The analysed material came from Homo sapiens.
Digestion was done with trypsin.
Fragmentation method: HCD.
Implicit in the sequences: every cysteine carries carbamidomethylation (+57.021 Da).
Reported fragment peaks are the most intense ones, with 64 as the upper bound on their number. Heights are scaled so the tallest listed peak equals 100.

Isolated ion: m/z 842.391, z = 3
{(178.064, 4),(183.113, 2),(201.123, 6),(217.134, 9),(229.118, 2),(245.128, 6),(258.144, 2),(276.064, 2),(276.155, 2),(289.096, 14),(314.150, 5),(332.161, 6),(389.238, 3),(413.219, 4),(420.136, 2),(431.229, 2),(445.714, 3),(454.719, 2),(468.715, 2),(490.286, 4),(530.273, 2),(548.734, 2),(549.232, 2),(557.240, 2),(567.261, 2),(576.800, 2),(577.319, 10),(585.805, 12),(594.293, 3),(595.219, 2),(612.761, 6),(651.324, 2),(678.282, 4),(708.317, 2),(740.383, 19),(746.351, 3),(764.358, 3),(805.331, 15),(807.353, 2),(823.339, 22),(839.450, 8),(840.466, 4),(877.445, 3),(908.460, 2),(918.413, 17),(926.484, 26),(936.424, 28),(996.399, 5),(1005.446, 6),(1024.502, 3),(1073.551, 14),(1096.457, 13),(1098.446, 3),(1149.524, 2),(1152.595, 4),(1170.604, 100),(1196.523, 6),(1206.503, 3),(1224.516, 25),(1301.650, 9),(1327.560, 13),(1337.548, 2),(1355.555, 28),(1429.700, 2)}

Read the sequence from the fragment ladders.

Precursor m/z 842.391 at 3+ works out to 2524.151 Da neutral mass.

With water plus a proton (19.018) as the starting point, the y ladder from the C-terminus reads:
y2 276.155: +257.137 = a gap that fits E + K, or R + T (order open)
y3 389.238: +113.083 = L/I
y4 490.286: +101.048 = T
y5 577.319: +87.033 = S
y6 740.383: +163.064 = Y
y7 839.450: +99.067 = V
y8 926.484: +87.034 = S
y9 1073.551: +147.067 = F
y10 1170.604: +97.053 = P
y11 1301.650: +131.046 = M
y12 1429.700: +128.050 = Q
Between the last y ion and the whole peptide (MH+): 1095.46 = an unresolved gap

Beginning at a proton (1.007), read the b ions from the N-terminus:
b2 229.118: +228.111 = a gap that fits D + L/I, or E + V, or M + P (order open)
b? 708.317: +479.199 = an unresolved gap
b? 823.339: +115.022 = D
b? 936.424: +113.085 = L/I
b? 1096.457: +160.033 = C(+57.02)
b? 1224.516: +128.059 = Q
b? 1355.555: +131.039 = M

Reading, N- to C-terminus: <gap 228.111><gap 479.199>DLCQMPFSVYSTL<gap 257.137> (unresolved stretches are given as masses). Any L could be I.

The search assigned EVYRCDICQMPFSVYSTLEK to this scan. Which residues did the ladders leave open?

Gap 228.111 -> EV (228.111)
Gap 479.199 -> YRC(cam) (479.195)
Gap 257.137 -> EK (257.138)
The peptide's calculated mass is 2524.144 Da.

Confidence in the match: high
Fragment assignments:
201.123  a2
217.134  PF-CO internal
229.118  b2
245.128  PF internal
258.144  y2-H2O
276.064  CD internal
276.155  y2
289.096  CQ internal
314.150  PFS-H2O internal
332.161  PFS internal
389.238  y3
420.136  CQM internal
431.229  PFSV internal
468.715  b7(2+)
490.286  y4
530.273  b4-H2O
548.734  b8(2+)
549.232  b8(2+) 13C
576.800  y10-H2O(2+)
577.319  y5
585.805  y10(2+)
594.293  PFSVY internal
612.761  b9(2+)
651.324  y11(2+)
678.282  b10(2+)
708.317  b5
740.383  y6
805.331  b6-H2O
823.339  b6
839.450  y7
918.413  b7-H2O
926.484  y8
936.424  b7
1073.551  y9
1096.457  b8
1152.595  y10-H2O
1170.604  y10
1196.523  a9
1206.503  b9-H2O
1224.516  b9
1301.650  y11
1327.560  a10
1337.548  b10-H2O
1355.555  b10
1429.700  y12